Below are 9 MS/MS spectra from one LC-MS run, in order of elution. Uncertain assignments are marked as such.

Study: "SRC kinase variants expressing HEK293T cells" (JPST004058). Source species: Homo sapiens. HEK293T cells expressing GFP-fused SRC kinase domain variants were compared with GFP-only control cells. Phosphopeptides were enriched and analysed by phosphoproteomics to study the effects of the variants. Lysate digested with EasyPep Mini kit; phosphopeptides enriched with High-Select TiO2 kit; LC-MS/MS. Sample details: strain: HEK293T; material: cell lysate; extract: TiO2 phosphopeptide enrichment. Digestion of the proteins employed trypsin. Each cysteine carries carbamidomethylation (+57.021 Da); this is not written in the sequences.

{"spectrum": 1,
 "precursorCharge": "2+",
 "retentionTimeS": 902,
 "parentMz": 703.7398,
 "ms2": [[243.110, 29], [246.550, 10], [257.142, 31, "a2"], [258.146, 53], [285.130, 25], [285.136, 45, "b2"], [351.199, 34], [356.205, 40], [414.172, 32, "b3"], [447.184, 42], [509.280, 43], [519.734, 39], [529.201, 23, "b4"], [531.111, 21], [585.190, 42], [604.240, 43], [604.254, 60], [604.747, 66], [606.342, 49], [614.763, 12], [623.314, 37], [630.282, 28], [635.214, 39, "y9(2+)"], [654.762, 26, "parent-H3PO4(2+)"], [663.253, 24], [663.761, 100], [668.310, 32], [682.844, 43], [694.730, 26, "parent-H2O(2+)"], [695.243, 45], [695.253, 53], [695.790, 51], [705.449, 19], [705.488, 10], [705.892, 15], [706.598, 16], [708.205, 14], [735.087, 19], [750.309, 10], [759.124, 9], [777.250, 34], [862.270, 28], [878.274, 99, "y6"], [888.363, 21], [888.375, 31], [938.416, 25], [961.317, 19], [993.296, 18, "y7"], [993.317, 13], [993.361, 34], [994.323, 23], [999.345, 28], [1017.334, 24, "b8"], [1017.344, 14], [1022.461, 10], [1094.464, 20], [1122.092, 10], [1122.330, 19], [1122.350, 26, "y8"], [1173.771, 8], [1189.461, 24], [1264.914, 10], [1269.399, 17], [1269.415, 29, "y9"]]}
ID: HFEDTSY[Phospho]GY[Phospho]K (99%)
Bond coverage: 5 of 9
Stretches of unproven order: T5-G8, Y9-K10

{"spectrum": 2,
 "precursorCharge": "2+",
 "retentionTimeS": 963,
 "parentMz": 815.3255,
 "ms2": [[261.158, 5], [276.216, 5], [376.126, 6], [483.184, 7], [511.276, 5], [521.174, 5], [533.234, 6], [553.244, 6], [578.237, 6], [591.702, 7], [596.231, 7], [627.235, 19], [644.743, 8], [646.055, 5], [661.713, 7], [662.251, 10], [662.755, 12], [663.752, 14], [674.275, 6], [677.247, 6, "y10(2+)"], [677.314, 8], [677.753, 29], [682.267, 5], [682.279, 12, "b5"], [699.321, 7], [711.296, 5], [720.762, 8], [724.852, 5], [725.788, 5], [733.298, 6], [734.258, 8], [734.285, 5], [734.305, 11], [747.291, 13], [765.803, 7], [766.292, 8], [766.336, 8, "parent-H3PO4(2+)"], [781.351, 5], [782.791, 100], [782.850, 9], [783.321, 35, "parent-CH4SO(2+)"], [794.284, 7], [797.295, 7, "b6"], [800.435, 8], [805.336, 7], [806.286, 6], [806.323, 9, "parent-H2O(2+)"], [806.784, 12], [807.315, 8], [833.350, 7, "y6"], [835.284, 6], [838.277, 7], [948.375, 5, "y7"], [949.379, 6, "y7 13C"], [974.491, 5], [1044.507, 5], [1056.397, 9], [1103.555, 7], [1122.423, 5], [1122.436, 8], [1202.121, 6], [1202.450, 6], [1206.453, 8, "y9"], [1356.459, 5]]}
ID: YLM[Oxidation]EEDEDAY[Phospho]KK (90%)
Bond coverage: 4 of 11
Stretches of unproven order: Y1-L2, E7-K12

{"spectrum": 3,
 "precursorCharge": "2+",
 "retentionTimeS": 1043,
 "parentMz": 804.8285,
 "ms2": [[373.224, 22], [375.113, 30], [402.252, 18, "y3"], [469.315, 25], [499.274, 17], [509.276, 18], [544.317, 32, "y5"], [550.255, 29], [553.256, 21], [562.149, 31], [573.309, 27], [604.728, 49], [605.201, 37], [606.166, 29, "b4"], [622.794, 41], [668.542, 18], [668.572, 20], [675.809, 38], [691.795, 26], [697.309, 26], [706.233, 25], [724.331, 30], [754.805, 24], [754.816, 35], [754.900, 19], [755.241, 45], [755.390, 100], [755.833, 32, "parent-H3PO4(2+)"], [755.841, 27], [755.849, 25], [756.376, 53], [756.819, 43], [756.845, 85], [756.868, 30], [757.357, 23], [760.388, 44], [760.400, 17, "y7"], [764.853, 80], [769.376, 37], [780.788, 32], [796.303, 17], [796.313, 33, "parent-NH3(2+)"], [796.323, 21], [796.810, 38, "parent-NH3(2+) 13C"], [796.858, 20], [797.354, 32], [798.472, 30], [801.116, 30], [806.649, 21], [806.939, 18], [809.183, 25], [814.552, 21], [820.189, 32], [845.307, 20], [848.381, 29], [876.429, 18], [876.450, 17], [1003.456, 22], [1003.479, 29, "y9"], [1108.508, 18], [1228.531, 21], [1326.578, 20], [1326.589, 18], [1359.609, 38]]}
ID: [Gln->pyro-Glu]-QNY[Phospho]HQDSEAAINR (90%)
Bond coverage: 4 of 12
Stretches of unproven order: Q1-H4, Q5-D6, S7-E8, I11-R13

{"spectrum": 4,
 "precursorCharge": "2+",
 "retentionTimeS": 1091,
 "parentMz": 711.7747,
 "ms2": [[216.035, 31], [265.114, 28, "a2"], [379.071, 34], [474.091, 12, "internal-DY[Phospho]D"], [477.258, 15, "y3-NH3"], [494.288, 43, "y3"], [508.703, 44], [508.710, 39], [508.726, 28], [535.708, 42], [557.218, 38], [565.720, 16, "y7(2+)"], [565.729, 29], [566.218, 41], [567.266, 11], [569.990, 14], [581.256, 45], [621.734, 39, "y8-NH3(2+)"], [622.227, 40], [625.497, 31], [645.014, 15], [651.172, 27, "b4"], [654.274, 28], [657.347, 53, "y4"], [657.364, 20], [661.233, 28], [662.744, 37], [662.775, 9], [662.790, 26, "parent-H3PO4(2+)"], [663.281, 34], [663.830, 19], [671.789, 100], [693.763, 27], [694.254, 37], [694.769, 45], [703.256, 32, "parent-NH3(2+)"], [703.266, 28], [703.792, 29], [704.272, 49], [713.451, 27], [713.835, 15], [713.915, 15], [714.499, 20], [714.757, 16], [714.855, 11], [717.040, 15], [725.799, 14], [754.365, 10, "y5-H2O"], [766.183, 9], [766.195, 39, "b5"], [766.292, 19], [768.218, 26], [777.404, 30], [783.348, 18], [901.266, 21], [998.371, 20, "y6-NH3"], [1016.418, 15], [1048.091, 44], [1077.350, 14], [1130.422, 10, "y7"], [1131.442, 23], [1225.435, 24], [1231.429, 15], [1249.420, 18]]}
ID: YEDY[Phospho]DYRYR (98%)
Bond coverage: 4 of 8
Stretches of unproven order: Y1-E2, D3-Y4, R7-R9

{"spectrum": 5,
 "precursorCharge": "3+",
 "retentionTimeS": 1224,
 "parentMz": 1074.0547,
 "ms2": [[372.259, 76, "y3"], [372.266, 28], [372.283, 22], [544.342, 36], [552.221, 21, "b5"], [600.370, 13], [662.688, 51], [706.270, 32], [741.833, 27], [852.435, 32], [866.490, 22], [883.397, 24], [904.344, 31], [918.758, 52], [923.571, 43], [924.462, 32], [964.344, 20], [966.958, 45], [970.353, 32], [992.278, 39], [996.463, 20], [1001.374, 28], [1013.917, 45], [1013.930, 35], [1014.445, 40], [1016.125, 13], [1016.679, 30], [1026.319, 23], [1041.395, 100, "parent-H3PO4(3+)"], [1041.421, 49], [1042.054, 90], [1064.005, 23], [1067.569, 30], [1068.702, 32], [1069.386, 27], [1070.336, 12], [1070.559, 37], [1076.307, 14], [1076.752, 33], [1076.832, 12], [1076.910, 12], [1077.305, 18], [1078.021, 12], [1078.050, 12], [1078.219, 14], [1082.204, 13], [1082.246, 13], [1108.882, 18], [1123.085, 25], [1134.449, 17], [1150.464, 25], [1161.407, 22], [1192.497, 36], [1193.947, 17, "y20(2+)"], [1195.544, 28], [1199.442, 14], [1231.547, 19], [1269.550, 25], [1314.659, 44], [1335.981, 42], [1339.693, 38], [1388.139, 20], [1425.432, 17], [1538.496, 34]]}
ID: HNQGDS[Phospho]DDDVEETHPMDGNDSDY[Phospho]DPKK (45%); alternatively HNQGDS[Phospho]DDDVEET[Phospho]HPMDGNDSDYDPKK (5%)
Same sequence; the site is what is uncertain.

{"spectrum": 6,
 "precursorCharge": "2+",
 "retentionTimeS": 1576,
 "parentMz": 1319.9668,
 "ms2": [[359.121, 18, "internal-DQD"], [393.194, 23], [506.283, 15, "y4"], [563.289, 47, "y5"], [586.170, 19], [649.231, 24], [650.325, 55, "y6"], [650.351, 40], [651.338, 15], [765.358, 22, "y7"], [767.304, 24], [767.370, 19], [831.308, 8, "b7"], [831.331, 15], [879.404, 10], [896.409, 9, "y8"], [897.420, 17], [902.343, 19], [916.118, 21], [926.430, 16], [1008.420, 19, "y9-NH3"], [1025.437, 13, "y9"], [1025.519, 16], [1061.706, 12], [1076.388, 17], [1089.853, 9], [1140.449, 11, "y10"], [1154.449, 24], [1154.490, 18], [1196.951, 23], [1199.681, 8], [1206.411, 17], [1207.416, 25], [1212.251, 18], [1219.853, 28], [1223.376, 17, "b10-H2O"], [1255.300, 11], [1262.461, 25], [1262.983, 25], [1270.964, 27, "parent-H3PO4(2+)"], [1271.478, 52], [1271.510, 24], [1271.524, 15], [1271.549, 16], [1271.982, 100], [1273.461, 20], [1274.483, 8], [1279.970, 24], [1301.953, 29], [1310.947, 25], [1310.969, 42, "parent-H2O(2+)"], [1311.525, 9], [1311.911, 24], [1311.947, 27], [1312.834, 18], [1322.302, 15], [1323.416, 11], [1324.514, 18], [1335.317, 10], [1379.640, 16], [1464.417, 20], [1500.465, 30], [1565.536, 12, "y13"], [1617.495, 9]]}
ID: EVDQDDEENS[Phospho]EEDEMDSGTMVR (90%)
Bond coverage: 9 of 21
Stretches of unproven order: E1-E7, E8-N9, S10-E12, T19-R22

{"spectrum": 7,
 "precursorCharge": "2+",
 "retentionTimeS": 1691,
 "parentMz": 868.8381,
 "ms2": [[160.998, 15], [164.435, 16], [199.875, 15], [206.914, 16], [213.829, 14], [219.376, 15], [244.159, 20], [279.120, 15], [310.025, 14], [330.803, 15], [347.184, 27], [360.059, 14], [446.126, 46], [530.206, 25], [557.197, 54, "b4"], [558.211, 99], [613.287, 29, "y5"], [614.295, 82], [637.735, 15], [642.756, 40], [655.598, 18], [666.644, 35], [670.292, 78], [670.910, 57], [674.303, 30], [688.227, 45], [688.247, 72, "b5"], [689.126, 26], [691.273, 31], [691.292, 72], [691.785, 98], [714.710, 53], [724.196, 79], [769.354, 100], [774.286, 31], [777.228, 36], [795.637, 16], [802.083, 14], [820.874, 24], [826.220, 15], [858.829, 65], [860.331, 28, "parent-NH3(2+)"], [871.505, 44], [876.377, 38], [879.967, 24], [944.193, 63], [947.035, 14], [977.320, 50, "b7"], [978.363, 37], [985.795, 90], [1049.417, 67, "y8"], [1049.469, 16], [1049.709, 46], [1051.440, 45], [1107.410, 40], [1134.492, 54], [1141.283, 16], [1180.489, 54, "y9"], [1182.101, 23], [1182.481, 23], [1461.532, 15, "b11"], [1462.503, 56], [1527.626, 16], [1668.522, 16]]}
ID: LY[Phospho]EAMCEFHEAEK (90%)
Bond coverage: 5 of 12
Stretches of unproven order: L1-A4, C6-E7, H9-A11, E12-K13

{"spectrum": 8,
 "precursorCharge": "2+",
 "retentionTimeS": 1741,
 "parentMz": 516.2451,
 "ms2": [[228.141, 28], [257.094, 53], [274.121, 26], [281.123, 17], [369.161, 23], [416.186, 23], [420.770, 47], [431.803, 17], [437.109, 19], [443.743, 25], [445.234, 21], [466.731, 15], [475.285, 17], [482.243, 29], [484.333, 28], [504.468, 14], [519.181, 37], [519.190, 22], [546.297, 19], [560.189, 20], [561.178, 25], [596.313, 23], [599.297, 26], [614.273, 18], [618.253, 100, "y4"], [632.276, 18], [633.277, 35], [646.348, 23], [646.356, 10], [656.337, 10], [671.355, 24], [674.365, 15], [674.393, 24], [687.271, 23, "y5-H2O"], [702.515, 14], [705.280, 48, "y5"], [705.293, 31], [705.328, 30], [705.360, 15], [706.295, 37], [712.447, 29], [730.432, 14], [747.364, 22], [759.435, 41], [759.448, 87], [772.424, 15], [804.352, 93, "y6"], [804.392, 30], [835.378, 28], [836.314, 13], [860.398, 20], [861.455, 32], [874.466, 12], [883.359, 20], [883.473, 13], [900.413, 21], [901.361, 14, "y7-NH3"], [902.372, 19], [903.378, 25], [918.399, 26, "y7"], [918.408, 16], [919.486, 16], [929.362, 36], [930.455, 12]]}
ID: LNVSDLY[Phospho]K (98%)
Bond coverage: 4 of 7
Stretches of unproven order: D5-K8

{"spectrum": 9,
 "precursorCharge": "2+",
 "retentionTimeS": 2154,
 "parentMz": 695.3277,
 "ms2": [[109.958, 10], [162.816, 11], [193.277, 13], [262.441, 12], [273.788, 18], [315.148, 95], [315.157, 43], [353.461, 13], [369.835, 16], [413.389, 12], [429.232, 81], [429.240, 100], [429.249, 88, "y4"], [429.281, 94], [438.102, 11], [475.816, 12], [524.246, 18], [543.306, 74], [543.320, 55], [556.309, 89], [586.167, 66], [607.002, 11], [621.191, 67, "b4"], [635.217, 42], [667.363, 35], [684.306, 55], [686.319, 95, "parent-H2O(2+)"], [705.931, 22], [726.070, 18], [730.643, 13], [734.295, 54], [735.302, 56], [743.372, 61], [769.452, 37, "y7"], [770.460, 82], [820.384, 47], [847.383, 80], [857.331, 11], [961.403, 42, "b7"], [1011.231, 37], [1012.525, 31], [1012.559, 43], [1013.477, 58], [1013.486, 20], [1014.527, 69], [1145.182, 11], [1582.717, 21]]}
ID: YDVY[Phospho]LINPQGK (55%)